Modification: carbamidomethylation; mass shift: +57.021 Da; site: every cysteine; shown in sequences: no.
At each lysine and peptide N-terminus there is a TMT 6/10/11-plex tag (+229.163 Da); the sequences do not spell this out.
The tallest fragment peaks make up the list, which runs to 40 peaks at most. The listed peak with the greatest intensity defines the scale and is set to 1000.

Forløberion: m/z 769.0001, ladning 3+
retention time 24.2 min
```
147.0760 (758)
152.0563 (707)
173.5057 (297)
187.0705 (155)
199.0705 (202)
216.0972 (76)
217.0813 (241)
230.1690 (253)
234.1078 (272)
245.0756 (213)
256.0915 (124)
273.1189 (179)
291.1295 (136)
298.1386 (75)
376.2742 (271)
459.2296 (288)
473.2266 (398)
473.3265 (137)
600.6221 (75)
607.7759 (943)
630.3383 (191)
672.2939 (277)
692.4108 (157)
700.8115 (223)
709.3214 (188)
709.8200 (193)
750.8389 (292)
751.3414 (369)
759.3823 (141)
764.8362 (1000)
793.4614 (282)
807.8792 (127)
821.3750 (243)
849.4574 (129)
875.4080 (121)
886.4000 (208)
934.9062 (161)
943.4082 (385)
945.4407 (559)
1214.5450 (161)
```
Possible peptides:
1) REDEGEPGDEGQLEDEGSQ (99%)
Modifications: only the fixed ones; Mass error: -1.9 ppm; Cleavages seen: 12 of 18; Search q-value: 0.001; Order not shown by the fragments: R1-D3, G5-E6, P7-D9, E14-D15
Interpreted peaks:
```
147.0760 (758) = y1
152.0563 (707) = ?
173.5057 (297) = ?
187.0705 (155) = internal EG
199.0705 (202) = ?
216.0972 (76) = y2-H2O
217.0813 (241) = y2-NH3
230.1690 (253) = cleaved tag
234.1078 (272) = y2
245.0756 (213) = internal ED
256.0915 (124) = ?
273.1189 (179) = y3-H2O
291.1295 (136) = y3
298.1386 (75) = ?
376.2742 (271) = ?
459.2296 (288) = ?
473.2266 (398) = b6²⁺
473.3265 (137) = ?
600.6221 (75) = ?
607.7759 (943) = b9²⁺
630.3383 (191) = b3
672.2939 (277) = b10²⁺
692.4108 (157) = ?
700.8115 (223) = b11²⁺
709.3214 (188) = ?
709.8200 (193) = ?
750.8389 (292) = ?
751.3414 (369) = ?
759.3823 (141) = b4
764.8362 (1000) = b12²⁺
793.4614 (282) = ?
807.8792 (127) = ?
821.3750 (243) = b13²⁺
849.4574 (129) = ?
875.4080 (121) = ?
886.4000 (208) = ?
934.9062 (161) = b15-NH3²⁺
943.4082 (385) = b15²⁺
945.4407 (559) = b6
1214.5450 (161) = b9
```

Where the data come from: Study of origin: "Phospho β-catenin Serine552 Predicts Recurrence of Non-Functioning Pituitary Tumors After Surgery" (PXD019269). Source organism: Homo sapiens. Sample conditions: material: pituitary tumour tissue; clinical group: non-functioning pituitary tumour; extract: TiO2 phosphopeptide enrichment; tmt channels: non-invasive/non-recurrent (126), invasive (127, 129), recurrent (130); fraction: bRPLC fraction 3. Cleaved with trypsin. These are HCD spectra acquired on LTQ Orbitrap.